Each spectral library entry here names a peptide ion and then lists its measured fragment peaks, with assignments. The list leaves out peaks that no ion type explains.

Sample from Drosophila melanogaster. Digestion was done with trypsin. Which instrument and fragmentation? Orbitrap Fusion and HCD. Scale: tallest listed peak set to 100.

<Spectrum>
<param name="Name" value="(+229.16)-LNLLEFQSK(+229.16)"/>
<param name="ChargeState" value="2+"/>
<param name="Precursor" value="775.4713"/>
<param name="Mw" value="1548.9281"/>
<masses>120.081 230.170 315.258 343.254 376.275 457.298 463.308 570.381 683.466 766.955 812.509 867.478 980.564 1087.637</masses>
<heights>54 100 11 20 22 13 7 8 8 6 14 11 8 6</heights>
<label>"immonium F" "cleaved tag" "a1" "b1" "y1" "b2" "y2" "b3" "b4" "parent-NH3++" "b5" "y5" "y6" "b7"</label>
</Spectrum>
Reliability: 0.99

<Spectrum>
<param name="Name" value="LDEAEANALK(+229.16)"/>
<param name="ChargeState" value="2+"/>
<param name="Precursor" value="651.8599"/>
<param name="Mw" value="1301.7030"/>
<masses>201.123 229.118 230.170 257.124 298.103 316.114 358.160 376.275 429.197 489.360 560.397 657.414 674.440 728.449 745.476 857.495 874.520 945.558</masses>
<heights>34 67 100 8 7 32 24 92 7 65 46 13 56 7 52 7 21 10</heights>
<label>"a2" "b2" "cleaved tag" "internal ANA" "internal DEA-H2O" "internal DEA" "b3" "y1" "b4" "y2" "y3" "y4-NH3" "y4" "y5-NH3" "y5" "y6-NH3" "y6" "y7"</label>
</Spectrum>
Reliability: 0.99

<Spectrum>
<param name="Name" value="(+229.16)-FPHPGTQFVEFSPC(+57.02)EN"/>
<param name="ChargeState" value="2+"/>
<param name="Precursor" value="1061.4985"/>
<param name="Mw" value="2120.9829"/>
<masses>120.081 133.043 207.124 230.095 230.170 235.119 238.118 244.092 256.129 258.090 262.085 290.080 345.124 349.244 377.238 384.187 387.133 404.125 502.159 519.185 571.303 583.356 606.219 611.350 620.836 630.323 685.358 848.463 994.533 1141.595 1240.666 1369.705 1516.777</masses>
<heights>10 13 7 31 22 6 7 9 10 52 9 21 8 11 33 17 34 9 11 40 55 26 6 100 17 6 43 8 11 19 8 19 14</heights>
<label>"immonium F" "immonium C(cam)" "internal PH-CO" "internal PC(+57.02)-CO" "cleaved tag" "internal PH" "internal PGT-H2O" "y2-H2O" "internal PGT" "internal PC(+57.02)" "internal C(+57.02)E-CO" "internal C(+57.02)E" "internal SPC(+57.02)" "a1" "b1" "internal PGTQ" "internal PC(+57.02)E" "y3-H2O" "y4-NH3" "y4" "b8++" "a3" "y5" "b3" "b9++" "internal PGTQFV" "b10++" "b6-H2O" "b7" "b8" "b9" "b10" "b11"</label>
</Spectrum>
Reliability: 0.99

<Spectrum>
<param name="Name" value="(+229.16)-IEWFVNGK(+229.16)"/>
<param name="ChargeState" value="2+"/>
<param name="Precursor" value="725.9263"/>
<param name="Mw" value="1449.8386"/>
<masses>120.081 159.091 230.170 315.259 343.254 376.275 433.297 444.301 472.296 530.314 547.339 630.383 646.407 658.376 777.449 793.478 805.442 904.512 1075.571</masses>
<heights>9 3 100 22 24 13 14 8 49 3 23 7 12 19 9 15 14 5 3</heights>
<label>"immonium F" "immonium W" "cleaved tag" "a1" "b1" "y1" "y2" "a2" "b2" "y3-NH3" "y3" "a3" "y4" "b3" "a4" "y5" "b4" "b5" "b7"</label>
</Spectrum>
Reliability: 0.99

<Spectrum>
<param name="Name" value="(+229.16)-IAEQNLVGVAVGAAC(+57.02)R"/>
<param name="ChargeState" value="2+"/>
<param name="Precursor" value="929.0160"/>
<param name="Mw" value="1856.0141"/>
<masses>112.087 158.092 175.119 230.170 315.259 318.123 343.254 356.193 386.297 414.291 517.218 534.245 543.335 671.391 704.351 757.441 785.435 860.439 898.521 959.511 960.513 997.585 1054.613 1186.639 1187.640 1314.699 1443.740 1514.778</masses>
<heights>9 10 49 100 22 10 39 9 6 23 6 7 19 14 11 6 26 21 12 13 14 6 11 9 10 7 6 13</heights>
<label>"immonium R-NH3" "y1-NH3" "y1" "cleaved tag" "a1" "y2-NH3" "b1" "internal QNL" "a2" "b2" "y5-NH3" "y5" "b3" "b4" "y7" "a5" "b5" "y9" "b6" "y10" "y10 isotope" "b7" "b8" "y12" "y12 isotope" "y13" "y14" "y15"</label>
</Spectrum>
Reliability: 0.99